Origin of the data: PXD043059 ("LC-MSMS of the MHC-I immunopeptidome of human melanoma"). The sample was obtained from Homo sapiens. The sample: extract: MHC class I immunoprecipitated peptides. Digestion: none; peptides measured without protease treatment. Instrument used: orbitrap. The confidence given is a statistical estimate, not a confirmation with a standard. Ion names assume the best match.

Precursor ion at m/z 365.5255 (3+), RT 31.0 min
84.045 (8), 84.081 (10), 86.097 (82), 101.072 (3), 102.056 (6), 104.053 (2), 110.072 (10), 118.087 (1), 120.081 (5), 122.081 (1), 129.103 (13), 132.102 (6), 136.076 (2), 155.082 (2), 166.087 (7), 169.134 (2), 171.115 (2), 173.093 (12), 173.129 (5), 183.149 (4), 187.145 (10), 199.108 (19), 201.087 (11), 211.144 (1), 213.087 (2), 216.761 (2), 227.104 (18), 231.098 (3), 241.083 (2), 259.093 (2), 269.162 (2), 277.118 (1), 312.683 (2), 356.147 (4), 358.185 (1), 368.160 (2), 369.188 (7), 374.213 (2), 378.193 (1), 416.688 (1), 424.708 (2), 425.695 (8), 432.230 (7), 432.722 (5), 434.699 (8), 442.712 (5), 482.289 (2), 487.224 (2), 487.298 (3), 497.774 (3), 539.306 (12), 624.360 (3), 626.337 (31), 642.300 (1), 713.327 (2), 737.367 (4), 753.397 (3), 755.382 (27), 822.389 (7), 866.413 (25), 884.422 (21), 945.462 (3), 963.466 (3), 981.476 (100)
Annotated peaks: 132.102 -> y1 +L, 269.162 -> y2 +H, 482.289 -> y4 +GR, 539.306 -> y5 +G, 626.337 -> y6 +S, 755.382 -> y7 +E, 378.193 -> y7^2+, 884.422 -> y8 +E, 442.712 -> y8^2+, 981.476 -> y9 +P, 211.144 -> b2 +LP, 963.466 -> b9, 737.367 -> y7-H2O, 369.188 -> y7-H2O^2+, 866.413 -> y8-H2O, 945.462 -> b9-H2O, 183.149 -> a2, 199.108 -> internal PE-CO, 227.104 -> internal PE, 231.098 -> internal EE-CO, 241.083 -> internal EE-H2O, 259.093 -> internal EE, 356.147 -> internal PEE, 358.185 -> internal SGGR, 84.045 -> Imm-E-H2O, 86.097 -> Imm-L/I, 102.056 -> Imm-E, 110.072 -> Imm-H
Plausible peptides:
1) LPEESGGRHL	almost certain, 99%
PTMs: none; Molecular formula: C46H75N15O16; Precursor mass error: +2.8 ppm; Protein's organism: Homo sapiens; Neutral mass: 1093.555 Da